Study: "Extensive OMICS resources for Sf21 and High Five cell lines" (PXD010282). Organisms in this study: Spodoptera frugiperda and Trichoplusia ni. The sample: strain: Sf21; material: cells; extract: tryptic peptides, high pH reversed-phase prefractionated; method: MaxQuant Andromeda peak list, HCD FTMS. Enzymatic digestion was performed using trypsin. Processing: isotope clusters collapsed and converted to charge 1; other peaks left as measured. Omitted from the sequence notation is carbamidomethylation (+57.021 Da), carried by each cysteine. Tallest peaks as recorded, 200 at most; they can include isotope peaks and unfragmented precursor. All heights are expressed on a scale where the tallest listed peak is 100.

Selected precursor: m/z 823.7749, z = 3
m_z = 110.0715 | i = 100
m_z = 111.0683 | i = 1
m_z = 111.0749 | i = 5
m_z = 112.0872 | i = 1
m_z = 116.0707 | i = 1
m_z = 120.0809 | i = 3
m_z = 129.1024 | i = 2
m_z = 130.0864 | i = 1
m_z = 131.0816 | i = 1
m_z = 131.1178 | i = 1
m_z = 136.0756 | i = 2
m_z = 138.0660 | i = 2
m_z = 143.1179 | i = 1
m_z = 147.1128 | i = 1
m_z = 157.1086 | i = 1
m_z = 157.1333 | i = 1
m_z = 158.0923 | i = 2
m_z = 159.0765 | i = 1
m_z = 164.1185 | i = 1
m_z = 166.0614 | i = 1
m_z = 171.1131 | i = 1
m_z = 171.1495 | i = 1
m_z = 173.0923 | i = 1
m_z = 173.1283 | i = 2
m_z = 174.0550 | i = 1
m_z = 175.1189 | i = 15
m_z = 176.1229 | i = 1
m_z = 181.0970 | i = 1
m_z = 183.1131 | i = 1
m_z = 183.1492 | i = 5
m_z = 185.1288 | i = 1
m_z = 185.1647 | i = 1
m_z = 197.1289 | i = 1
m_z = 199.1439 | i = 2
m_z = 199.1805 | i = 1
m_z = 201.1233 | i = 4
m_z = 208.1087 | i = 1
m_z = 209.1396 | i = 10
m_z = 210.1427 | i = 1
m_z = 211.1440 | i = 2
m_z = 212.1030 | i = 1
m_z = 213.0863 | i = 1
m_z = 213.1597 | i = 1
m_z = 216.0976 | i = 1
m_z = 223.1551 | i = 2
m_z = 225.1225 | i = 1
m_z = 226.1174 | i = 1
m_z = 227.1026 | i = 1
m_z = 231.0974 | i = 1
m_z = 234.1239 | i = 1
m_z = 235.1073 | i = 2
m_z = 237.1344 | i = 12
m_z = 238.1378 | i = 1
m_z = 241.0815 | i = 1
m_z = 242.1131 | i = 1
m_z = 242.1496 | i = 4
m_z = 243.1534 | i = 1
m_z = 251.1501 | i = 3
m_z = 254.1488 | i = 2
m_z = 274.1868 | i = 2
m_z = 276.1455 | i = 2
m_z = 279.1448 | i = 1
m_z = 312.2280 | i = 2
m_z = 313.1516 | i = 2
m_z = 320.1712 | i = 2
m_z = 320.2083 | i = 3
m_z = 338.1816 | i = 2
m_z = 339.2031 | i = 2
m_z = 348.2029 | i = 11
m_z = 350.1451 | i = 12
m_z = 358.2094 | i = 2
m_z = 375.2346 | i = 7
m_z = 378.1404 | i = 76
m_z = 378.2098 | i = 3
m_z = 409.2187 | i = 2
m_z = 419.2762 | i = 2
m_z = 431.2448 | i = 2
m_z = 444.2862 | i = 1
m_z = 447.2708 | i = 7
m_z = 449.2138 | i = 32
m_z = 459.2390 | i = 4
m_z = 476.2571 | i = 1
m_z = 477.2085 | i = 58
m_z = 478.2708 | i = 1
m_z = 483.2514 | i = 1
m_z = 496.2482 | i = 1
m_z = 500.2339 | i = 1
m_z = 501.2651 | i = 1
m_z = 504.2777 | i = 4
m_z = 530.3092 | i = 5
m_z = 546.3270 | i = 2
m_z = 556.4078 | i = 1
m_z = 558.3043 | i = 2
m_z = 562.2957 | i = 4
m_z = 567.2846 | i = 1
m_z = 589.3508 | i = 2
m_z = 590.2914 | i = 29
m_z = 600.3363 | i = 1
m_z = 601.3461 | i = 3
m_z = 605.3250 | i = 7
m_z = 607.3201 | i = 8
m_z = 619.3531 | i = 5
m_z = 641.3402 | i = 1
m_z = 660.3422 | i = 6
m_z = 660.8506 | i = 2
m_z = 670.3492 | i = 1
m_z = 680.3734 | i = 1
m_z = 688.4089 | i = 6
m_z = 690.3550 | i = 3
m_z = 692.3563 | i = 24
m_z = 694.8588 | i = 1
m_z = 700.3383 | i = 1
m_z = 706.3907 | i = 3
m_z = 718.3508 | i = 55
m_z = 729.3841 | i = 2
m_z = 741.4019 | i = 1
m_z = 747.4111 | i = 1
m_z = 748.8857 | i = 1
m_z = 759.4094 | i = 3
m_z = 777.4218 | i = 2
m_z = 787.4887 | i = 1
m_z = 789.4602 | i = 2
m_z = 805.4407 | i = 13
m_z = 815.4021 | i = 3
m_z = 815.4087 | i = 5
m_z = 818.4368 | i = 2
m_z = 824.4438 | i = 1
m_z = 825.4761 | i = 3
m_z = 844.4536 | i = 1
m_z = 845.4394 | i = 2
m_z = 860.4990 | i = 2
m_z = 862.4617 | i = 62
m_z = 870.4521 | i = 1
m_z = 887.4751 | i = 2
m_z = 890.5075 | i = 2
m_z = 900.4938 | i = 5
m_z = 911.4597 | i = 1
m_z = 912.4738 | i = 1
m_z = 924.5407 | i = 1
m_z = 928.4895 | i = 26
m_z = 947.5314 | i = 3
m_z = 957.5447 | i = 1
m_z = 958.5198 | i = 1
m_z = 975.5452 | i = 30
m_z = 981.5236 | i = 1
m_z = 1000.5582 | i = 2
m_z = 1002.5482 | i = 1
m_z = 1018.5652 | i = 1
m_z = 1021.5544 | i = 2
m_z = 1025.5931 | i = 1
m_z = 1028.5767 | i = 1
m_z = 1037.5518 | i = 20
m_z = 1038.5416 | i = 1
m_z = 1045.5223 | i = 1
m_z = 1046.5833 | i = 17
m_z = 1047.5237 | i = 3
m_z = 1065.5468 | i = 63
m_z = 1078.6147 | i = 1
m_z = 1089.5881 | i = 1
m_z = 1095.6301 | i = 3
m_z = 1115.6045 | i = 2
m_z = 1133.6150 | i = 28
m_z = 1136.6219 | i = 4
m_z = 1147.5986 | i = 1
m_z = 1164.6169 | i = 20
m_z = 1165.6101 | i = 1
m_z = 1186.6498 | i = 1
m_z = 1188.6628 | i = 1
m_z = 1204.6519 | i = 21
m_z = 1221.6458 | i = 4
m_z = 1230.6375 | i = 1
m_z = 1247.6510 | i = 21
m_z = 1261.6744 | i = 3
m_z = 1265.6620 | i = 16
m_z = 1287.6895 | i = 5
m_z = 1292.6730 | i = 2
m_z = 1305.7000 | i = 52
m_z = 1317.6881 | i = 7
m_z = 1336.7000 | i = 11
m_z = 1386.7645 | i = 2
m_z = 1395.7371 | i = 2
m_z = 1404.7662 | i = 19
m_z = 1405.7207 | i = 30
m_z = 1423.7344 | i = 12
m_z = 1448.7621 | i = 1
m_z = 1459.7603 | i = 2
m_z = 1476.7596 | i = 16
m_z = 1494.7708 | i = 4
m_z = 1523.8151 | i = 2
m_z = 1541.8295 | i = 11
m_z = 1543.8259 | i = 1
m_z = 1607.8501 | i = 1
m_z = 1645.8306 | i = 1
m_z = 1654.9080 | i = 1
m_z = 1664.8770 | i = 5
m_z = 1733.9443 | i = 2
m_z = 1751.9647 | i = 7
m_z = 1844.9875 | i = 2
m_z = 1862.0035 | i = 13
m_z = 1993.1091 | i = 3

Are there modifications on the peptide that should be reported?
Yes, modified as follows: cyclisation to pyroglutamate on the N-terminus.

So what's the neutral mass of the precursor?
Take the m/z, subtract 1.00728, multiply what remains by 3, and you get 2468.303 Da.

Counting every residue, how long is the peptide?
Length: 23 residues.

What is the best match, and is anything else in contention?
(-17.03)-QEHVLQPLHVTASALGLSTETVR (99%)

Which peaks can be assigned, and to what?
110.07 H immonium, 111.07 H immonium isotope, 112.09 R-NH3 immonium, 131.08 internal AS-CO, 143.12 internal LG-CO, 157.11 y1-H2O, 157.13 internal AL-CO, 158.09 y1-NH3, 159.08 internal AS, 171.11 internal LG, 173.09 internal TA, 173.13 internal VT-CO, 175.12 y1, 176.12 y1 isotope, 183.11 internal VT-H2O, 183.15 internal PL-CO, 185.13 internal AL, 185.16 internal VL-CO, 201.12 internal VT, 209.14 internal HV-CO, 210.14 internal HV-CO isotope, 211.14 internal PL, 213.09 a2, 213.16 internal VL, 223.16 internal LH-CO, 226.12 internal QP, 231.10 internal TE, 237.13 internal HV, 238.14 internal HV isotope, 241.08 b2, 242.15 internal LQ, 243.15 internal LQ isotope, 251.15 internal LH, 274.19 y2, 320.17 internal HVT-H2O, 338.18 internal HVT, 339.20 internal LQP, 348.20 internal PLH, 350.15 a3, 358.21 y3-NH3, 375.23 y3, 378.14 b3, 409.22 internal HVTA, 447.27 internal PLHV, 449.21 a4, 477.21 b4, 504.28 y4, 558.30 y11-H2O++, 562.30 a5, 590.29 b5, 605.33 y5, 619.35 internal PLHVTA, 660.34 b12-NH3++, 690.36 a6, 692.36 y6, 700.34 b6-H2O, 718.35 b6, 805.44 y7, 815.40 b7, 844.45 y8-H2O, 845.44 y8-NH3, 862.46 y8, 900.49 a8, 911.46 b8-NH3, 928.49 b8, 957.54 y9-H2O, 958.52 y9-NH3, 975.55 y9, 1028.58 y10-H2O, 1037.55 a9, 1046.58 y10, 1065.55 b9, 1115.60 y11-H2O, 1133.62 y11, 1136.62 a10, 1147.60 b10-NH3, 1164.62 b10, 1165.61 b10 isotope, 1186.65 y12-H2O, 1204.65 y12, 1247.65 b11-H2O, 1265.66 b11, 1287.69 y13-H2O, 1305.70 y13, 1336.70 b12, 1386.76 y14-H2O, 1395.74 a13, 1404.77 y14, 1405.72 b13-H2O, 1423.73 b13, 1476.76 b14-H2O, 1494.77 b14, 1523.82 y15-H2O, 1541.83 y15, 1607.85 b15, 1654.91 y16, 1664.88 b16, 1733.94 y17-H2O, 1751.96 y17, 1862.00 y18-H2O, 1993.11 y19